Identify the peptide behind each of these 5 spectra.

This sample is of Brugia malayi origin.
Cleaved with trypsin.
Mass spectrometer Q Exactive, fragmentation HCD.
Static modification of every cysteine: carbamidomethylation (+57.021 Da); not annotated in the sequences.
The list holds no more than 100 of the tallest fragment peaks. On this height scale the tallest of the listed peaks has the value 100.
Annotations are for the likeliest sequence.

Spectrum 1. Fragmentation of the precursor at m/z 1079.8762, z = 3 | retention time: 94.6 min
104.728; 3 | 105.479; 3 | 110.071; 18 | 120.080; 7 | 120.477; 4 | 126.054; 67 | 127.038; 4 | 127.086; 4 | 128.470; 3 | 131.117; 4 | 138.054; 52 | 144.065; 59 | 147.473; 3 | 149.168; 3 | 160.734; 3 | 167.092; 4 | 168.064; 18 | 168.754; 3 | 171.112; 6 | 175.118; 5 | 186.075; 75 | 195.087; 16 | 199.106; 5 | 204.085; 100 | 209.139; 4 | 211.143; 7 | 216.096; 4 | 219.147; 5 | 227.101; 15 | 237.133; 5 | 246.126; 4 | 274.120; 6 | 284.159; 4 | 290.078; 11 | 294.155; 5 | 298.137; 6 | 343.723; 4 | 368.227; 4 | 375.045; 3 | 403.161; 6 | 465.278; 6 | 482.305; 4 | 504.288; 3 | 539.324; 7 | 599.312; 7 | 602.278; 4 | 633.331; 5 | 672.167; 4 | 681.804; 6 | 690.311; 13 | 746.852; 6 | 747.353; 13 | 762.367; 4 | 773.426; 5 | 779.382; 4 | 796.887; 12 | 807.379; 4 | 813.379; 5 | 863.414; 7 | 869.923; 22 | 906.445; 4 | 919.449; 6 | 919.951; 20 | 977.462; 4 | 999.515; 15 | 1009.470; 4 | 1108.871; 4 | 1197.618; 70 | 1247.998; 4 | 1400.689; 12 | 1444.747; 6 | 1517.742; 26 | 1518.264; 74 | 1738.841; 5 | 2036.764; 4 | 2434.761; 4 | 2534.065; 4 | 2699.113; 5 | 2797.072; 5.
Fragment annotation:
imm(H): 110.071
imm(F): 120.080
oxonium HexNAc fragment: 138.054
oxonium HexNAc fragment: 144.065
int. GH-CO: 167.092
oxonium HexNAc-2H2O: 168.064
int. IG: 171.112
y1: 175.118
oxonium HexNAc-H2O: 186.075
int. GH: 195.087
int. PT: 199.106
oxonium HexNAc: 204.085
int. HV-CO: 209.139
int. PI: 211.143
int. TN: 216.096
int. EP: 227.101
int. HV: 237.133
a2: 246.126
b2: 274.120
int. CE: 290.078
int. GHV: 294.155
int. PEA: 298.137
y3-NH3: 368.227
b3: 403.161
y4-NH3: 465.278
y4: 482.305
int. PIGHV: 504.288
y5: 539.324
y11^2: 599.312
int. PIGHVE: 633.331
b12-NH3^2: 681.804
b12^2: 690.311
b13^2: 746.852
y7: 773.426
a7: 779.382
b7: 807.379
b15^2: 869.923
b8: 906.445
b16^2: 919.449
y9: 999.515
y11: 1197.618
Y0^2: 1517.742
b15: 1738.841
Peptide call: ICEPIGHVEETNIVFVPTPEAYGPPIR with O-linked sugar of composition HexNAc1 (+203.079 Da); the site is not settled - good, 90%
Observed mass: 3236.607 Da

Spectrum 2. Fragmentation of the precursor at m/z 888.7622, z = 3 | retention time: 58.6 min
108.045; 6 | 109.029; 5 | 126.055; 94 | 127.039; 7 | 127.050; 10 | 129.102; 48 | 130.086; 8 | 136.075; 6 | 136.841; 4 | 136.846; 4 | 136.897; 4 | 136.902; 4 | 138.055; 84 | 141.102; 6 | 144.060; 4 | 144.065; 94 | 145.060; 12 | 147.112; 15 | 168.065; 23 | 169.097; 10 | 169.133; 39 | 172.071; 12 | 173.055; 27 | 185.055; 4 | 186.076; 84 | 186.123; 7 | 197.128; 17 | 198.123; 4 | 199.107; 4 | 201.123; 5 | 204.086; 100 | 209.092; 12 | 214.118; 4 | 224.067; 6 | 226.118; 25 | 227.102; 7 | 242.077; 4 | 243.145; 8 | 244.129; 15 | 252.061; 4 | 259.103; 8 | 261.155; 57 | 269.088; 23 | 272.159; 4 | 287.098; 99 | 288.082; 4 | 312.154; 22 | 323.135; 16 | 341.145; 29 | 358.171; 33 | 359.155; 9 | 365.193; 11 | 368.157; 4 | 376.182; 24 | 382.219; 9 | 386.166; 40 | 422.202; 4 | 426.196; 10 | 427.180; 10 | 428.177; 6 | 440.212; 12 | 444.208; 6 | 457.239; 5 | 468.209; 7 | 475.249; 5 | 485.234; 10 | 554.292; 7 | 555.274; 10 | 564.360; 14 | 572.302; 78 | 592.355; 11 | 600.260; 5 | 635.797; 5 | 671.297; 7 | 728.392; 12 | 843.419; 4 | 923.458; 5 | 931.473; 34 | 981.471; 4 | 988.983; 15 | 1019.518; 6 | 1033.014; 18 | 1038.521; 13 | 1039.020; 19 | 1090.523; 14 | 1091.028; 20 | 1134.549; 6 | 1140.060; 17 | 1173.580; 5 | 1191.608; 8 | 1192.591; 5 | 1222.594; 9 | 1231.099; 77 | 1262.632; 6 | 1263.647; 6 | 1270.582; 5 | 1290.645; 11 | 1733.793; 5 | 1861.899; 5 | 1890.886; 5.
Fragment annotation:
y1-H2O: 129.102
y1-NH3: 130.086
oxonium HexNAc fragment: 138.055
int. PA-CO: 141.102
oxonium HexNAc fragment: 144.065
a2: 145.060
y1: 147.112
oxonium HexNAc-2H2O: 168.065
int. PA: 169.097
int. VP-CO: 169.133
int. GN: 172.071
b2: 173.055
oxonium HexNAc-H2O: 186.076
int. NV-CO: 186.123
int. VP: 197.128
int. PT: 199.107
oxonium HexNAc: 204.086
int. NV: 214.118
int. PAG: 226.118
y2-H2O: 243.145
y2-NH3: 244.129
a3: 259.103
y2: 261.155
b3-H2O: 269.088
b3: 287.098
int. DDG: 288.082
int. VDP: 312.154
int. DPAG: 341.145
y3-H2O: 358.171
y3-NH3: 359.155
b4-H2O: 368.157
y3: 376.182
int. PAGR: 382.219
b4: 386.166
int. PVDN: 426.196
int. PTND: 428.177
y4-H2O: 457.239
b5-NH3: 468.209
y4: 475.249
b5: 485.234
y5-H2O: 554.292
y5-NH3: 555.274
y5: 572.302
int. PAGRPI: 592.355
b6: 600.260
y12^2: 635.797
y7: 728.392
y8: 843.419
y18^2: 931.473
b10: 981.471
y19^2: 988.983
y20^2: 1038.521
y20^2 M+1: 1039.020
y23^2: 1173.580
b12: 1191.608
Y0^2: 1231.099
y12: 1270.582
b17: 1733.793
Peptide call: DGNVVDPAGRPIPT(O-HexNAc1)NDDGVPVDNK - good, 90%
Elemental formula: C111H178N32O44 | Matched intensity: 77% | Observed mass: 2663.265 Da

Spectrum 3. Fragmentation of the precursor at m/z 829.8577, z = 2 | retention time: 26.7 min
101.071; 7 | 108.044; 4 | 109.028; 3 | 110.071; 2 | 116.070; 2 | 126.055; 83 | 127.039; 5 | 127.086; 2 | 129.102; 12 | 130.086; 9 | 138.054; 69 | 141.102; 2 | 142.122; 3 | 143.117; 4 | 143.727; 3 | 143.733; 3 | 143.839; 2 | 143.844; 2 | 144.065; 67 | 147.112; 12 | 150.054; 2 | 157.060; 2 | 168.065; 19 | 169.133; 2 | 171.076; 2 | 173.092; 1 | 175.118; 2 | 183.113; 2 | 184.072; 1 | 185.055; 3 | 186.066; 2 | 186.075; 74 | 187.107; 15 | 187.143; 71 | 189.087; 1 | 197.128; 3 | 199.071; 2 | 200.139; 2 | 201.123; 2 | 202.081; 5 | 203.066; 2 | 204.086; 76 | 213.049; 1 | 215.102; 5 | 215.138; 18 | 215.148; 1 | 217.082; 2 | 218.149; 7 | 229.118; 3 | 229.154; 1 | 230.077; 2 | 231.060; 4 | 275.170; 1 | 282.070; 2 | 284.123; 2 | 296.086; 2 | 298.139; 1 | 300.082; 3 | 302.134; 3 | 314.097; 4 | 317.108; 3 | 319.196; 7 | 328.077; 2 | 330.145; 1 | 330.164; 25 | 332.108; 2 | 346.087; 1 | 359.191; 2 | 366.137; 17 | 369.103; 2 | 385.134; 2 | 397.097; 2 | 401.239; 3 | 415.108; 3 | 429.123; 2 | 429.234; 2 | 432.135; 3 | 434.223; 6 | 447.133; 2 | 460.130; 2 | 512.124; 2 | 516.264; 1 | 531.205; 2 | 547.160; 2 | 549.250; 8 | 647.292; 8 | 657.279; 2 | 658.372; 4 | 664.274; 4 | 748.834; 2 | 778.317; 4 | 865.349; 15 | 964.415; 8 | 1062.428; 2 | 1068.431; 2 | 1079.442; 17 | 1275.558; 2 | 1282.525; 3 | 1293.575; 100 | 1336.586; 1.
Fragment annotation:
y1-H2O: 129.102
y1-NH3: 130.086
oxonium HexNAc fragment: 138.054
oxonium HexNAc fragment: 144.065
y1: 147.112
oxonium HexNAc-2H2O: 168.065
int. TA: 173.092
int. SN-H2O: 184.072
oxonium HexNAc-H2O: 186.075
int. VS: 187.107
a2: 187.143
int. DT-CO: 189.087
b2-H2O: 197.128
int. DT-H2O: 199.071
y2-H2O: 200.139
y2-NH3: 201.123
int. SN: 202.081
int. DD-CO: 203.066
oxonium HexNAc: 204.086
int. DV: 215.102
b2: 215.138
int. DT: 217.082
y2: 218.149
int. ID: 229.118
int. ND: 230.077
int. DD: 231.060
int. DVS-H2O: 284.123
int. DVS: 302.134
int. DDT-H2O: 314.097
int. SND: 317.108
y3: 319.196
b3: 330.164
int. DDT: 332.108
int. DDD: 346.087
oxonium HexHexNAc: 366.137
a4: 401.239
b4: 429.234
int. SNDD: 432.135
y4: 434.223
int. DDDT: 447.133
int. NDDD: 460.130
b5: 516.264
y5: 549.250
Y0^2: 647.292
y6: 664.274
Y1^2: 748.834
y7: 778.317
y8: 865.349
y9: 964.415
y10: 1079.442
Y0: 1293.575
Peptide call: TIDVSNDDDTAK, carrying O-linked sugar of composition HexNAc1Hex1 (+365.132 Da) at an undetermined site - good, 90%
Observed mass: 1657.701 Da

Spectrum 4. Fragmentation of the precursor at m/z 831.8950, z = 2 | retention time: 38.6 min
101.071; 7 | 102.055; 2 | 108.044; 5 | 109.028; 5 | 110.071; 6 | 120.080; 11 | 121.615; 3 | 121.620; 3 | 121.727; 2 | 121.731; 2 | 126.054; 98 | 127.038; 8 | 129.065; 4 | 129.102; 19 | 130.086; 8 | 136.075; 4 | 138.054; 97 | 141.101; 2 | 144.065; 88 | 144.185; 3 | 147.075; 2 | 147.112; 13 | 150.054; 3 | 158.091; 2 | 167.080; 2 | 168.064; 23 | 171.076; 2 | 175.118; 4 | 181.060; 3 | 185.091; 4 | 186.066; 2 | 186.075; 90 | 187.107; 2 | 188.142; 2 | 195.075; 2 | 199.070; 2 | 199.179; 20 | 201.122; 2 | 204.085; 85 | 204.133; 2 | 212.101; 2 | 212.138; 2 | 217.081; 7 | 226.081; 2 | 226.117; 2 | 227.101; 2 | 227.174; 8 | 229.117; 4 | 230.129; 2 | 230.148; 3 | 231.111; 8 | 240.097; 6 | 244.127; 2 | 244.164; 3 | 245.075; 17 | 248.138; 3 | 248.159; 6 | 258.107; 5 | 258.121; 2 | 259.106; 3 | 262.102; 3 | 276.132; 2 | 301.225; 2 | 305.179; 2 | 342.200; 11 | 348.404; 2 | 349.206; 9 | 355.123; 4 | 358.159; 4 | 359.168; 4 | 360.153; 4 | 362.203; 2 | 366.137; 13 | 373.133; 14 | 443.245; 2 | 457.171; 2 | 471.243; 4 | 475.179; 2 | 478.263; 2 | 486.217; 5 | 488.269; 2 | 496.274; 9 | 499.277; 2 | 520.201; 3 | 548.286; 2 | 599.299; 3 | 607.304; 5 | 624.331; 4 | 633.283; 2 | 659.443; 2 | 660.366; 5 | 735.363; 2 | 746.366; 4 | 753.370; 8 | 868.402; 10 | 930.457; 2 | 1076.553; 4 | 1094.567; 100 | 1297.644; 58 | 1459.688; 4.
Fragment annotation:
imm(Q): 101.071
imm(E): 102.055
imm(F): 120.080
y1-H2O: 129.102
y1-NH3: 130.086
oxonium HexNAc fragment: 138.054
oxonium HexNAc fragment: 144.065
y1: 147.112
oxonium HexNAc-2H2O: 168.064
oxonium HexNAc-H2O: 186.075
a2: 199.179
int. ID-CO: 201.122
oxonium HexNAc: 204.085
int. DE-CO: 217.081
b2: 227.174
int. ID: 229.117
y2-H2O: 230.148
int. EQ-H2O: 240.097
int. DE: 245.075
int. QF-CO: 248.138
y2: 248.159
int. EQ: 258.107
int. QF: 276.132
b3: 342.200
y3: 349.206
int. DEQ-H2O: 355.123
int. IDE: 358.159
oxonium HexHexNAc: 366.137
int. DEQ: 373.133
a4: 443.245
b4: 471.243
y4-H2O: 478.263
int. IDEQ: 486.217
y4: 496.274
int. DEQF: 520.201
b5: 599.299
y5-NH3: 607.304
y5: 624.331
y6-H2O: 735.363
b6: 746.366
y6: 753.370
y7: 868.402
b8-H2O: 930.457
Y0: 1094.567
Y1: 1297.644
Peptide call: IIDEQFTTK with O-linked sugar of composition HexNAc2Hex1 (+568.212 Da); the site is not settled - good, 90%
Observed mass: 1661.775 Da

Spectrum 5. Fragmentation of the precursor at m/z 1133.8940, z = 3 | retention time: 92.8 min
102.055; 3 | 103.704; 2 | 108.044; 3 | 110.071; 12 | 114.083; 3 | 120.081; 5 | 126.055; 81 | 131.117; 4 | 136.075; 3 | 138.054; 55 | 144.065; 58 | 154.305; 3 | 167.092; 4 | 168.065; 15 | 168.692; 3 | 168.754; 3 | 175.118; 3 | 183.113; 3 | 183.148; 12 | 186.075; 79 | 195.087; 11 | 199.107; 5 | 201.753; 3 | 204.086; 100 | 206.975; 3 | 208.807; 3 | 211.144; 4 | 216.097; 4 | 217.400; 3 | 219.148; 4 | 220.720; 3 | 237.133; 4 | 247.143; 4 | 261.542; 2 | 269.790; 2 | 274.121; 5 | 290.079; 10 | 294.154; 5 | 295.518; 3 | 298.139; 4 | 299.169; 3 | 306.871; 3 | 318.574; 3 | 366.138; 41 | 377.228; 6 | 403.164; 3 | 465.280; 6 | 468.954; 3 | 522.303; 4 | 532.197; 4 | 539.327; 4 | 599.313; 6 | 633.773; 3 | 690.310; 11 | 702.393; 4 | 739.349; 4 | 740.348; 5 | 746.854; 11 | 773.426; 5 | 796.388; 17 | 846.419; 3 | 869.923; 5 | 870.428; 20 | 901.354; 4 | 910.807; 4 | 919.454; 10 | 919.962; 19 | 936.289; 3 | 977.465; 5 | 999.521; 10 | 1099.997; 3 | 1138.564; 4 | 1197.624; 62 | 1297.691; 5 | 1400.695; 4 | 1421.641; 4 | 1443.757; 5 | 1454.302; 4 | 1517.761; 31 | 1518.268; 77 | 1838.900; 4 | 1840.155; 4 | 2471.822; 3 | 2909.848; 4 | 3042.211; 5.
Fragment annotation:
imm(E): 102.055
imm(H): 110.071
imm(F): 120.081
imm(Y): 136.075
oxonium HexNAc fragment: 138.054
oxonium HexNAc fragment: 144.065
int. GH-CO: 167.092
oxonium HexNAc-2H2O: 168.065
y1: 175.118
int. PI-CO: 183.148
oxonium HexNAc-H2O: 186.075
int. GH: 195.087
int. PT: 199.107
oxonium HexNAc: 204.086
int. PI: 211.144
int. TN: 216.097
int. VF-CO: 219.148
int. HV: 237.133
int. VF: 247.143
b2: 274.121
int. CE: 290.079
int. GHV: 294.154
int. PEA: 298.139
oxonium HexHexNAc: 366.138
b3: 403.164
y4-NH3: 465.280
y5-NH3: 522.303
y5: 539.327
y11^2: 599.313
b12^2: 690.310
y6: 702.393
b13^2: 746.854
y7: 773.426
b14^2: 796.388
b15^2: 869.923
b16^2: 919.454
b16^2 M+1: 919.962
y9: 999.521
y11: 1197.624
y13: 1443.757
Y0^2: 1517.761
Y0^2 M+1: 1518.268
Peptide call: ICEPIGHVEETNIVFVPTPEAYGPPIR with O-linked sugar of composition HexNAc1Hex1 (+365.132 Da) (unlocalised) - good, 90%
Observed mass: 3398.660 Da